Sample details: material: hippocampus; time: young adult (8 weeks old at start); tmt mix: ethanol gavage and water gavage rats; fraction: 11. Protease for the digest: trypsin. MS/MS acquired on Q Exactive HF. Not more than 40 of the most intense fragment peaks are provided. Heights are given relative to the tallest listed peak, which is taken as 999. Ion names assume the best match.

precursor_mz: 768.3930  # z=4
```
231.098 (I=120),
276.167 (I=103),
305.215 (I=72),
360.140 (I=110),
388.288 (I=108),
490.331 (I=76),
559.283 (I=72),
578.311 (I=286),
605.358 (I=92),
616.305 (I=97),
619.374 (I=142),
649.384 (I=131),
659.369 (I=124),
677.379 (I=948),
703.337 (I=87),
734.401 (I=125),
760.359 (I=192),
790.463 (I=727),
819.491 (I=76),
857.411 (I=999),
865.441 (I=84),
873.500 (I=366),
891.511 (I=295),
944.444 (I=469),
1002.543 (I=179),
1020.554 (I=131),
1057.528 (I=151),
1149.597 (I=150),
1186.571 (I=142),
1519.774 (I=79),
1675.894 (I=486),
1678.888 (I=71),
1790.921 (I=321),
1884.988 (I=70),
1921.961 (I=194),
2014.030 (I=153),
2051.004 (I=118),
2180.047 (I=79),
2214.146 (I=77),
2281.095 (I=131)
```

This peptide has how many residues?
24 amino acid residues.

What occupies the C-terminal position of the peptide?
Arginine, symbol R.

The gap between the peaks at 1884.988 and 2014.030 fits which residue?
The separation is 129.042, consistent with glutamate (E) at residue mass 129.043.

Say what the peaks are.
  231.098 int TE
  276.167 y2
  305.215 whole tag
  360.140 int TEE
  490.331 int GK[+304.2071]
  559.283 y5
  578.311 b3
  605.358 int N[+0.9840]GK[+304.2071]
  616.305 y6
  619.374 int GK[+304.2071]E
  649.384 a4
  659.369 b4-H2O
  677.379 b4
  703.337 y7
  734.401 int N[+0.9840]GK[+304.2071]E
  760.359 y8
  790.463 b5
  857.411 y9
  873.500 b6-H2O
  891.511 b6
  944.444 y10
  1002.543 b7-H2O
  1020.554 b7
  1057.528 y11
  1149.597 b8
  1186.571 y12
  1675.894 y14
  1790.921 y15
  1884.988 b12
  1921.961 y16
  2014.030 b13
  2051.004 y17
  2180.047 y18
  2214.146 b15
  2281.095 y19

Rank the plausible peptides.
[+304.2071]-GESVITEEMN[+0.9840]GK[+304.2071]ELSPGSGPGETR
Confidence in the match: near certain, 98%

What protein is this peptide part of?
Erythrocyte membrane protein band 4.1-like 2 (Epb41l2, A0A0G2K162), residues 745 to 768.

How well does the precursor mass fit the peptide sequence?
With a calculated m/z of 768.3928, the error comes to +0.2 ppm.